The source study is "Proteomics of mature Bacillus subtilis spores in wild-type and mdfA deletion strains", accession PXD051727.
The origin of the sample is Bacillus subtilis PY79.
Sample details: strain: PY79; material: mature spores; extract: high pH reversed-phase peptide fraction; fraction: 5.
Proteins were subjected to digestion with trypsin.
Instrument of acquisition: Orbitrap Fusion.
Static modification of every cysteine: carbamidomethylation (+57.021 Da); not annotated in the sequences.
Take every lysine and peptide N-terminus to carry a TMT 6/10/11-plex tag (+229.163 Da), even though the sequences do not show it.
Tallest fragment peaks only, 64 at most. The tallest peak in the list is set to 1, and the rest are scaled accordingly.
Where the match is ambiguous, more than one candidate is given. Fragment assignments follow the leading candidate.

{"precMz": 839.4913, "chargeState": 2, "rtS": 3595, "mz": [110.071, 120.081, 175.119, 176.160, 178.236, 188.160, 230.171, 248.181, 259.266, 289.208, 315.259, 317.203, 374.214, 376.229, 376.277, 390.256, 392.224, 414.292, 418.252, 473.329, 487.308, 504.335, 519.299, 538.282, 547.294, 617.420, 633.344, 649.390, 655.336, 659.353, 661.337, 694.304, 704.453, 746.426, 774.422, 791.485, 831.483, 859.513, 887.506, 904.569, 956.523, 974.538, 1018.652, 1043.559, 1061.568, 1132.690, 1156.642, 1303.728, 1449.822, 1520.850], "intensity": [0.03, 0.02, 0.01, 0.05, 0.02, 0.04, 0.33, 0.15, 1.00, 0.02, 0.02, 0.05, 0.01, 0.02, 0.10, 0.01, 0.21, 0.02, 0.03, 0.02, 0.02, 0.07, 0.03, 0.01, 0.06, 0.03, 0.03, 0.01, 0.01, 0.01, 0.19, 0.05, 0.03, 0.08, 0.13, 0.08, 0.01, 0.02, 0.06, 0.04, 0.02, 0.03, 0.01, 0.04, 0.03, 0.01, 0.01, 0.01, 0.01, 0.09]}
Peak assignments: 230.171 is cleaved tag | 289.208 is a1 | 317.203 is b1 | 376.277 is y1 | 390.256 is a2 | 418.252 is b2 | 487.308 is y2-NH3 | 504.335 is y2 | 519.299 is a3 | 547.294 is b3 | 617.420 is y3 | 633.344 is a4 | 661.337 is b4 | 704.453 is y4 | 746.426 is a5 | 774.422 is b5 | 791.485 is y5 | 859.513 is a6 | 887.506 is b6 | 904.569 is y6 | 956.523 is b7-H2O | 974.538 is b7 | 1043.559 is b8-H2O | 1061.568 is b8 | 1156.642 is b9-H2O
Rank 1: STENLISSIQK [0.99]
Mods: only the fixed ones | Elemental formula: C67[13C]8H130N16[15N]2O24 | Error: -2.0 ppm | Share of listed intensity explained: 45% | Backbone bonds with an ion: 10 of 10 | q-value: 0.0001 | Protein's organism: Bacillus subtilis | Neutral mass: 1676.968 Da